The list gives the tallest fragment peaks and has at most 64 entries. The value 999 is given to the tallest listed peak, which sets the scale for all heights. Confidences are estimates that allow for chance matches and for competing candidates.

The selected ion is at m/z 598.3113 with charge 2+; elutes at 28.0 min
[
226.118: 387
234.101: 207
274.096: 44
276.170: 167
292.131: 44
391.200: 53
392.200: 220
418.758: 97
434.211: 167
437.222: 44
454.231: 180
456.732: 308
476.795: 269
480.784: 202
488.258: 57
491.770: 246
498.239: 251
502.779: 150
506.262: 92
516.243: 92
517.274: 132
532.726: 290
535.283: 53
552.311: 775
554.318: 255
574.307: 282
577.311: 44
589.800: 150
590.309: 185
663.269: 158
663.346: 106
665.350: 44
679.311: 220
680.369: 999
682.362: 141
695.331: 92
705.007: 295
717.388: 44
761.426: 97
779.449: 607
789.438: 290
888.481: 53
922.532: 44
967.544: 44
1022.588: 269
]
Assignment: [+42.0106]-MDKVQYLTR - 99%
Modifications: acetylation on the N-terminus | Molecular formula: C52H86N14O16S | Calculated monoisotopic mass: 1194.6067 Da | Error: +1.1 ppm | Share of listed intensity explained: 40% | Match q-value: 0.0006 | Source protein: Phospholamban (PLN, A0AC11DWA3) | Position in protein: 1-9 | Organism: Ovis aries | Neutral mass: 1194.608 Da | Residues the ladder does not order: M1-K3, Y6-L7, T8-R9
Annotated peaks: 276.170 y2, 498.239 b4-H2O, 502.779 y8-H2O++, 506.262 int QYLT, 516.243 b4, 535.283 y4-NH3, 552.311 y4, 589.800 parent-NH3++, 663.346 y5-NH3, 680.369 y5, 761.426 y6-H2O, 779.449 y6

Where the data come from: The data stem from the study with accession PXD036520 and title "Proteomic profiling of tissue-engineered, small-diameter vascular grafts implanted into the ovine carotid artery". Species sampled: Ovis aries. Proteomic profiling of biodegradable small-diameter tissue-engineered vascular grafts explanted from the sheep carotid artery after long-term implantation, to find molecular signatures of graft remodelling or failure. Grafts are compared with intact contralateral carotid arteries from the same animals. Protein cleavage by trypsin. Measured on timsTOF Pro.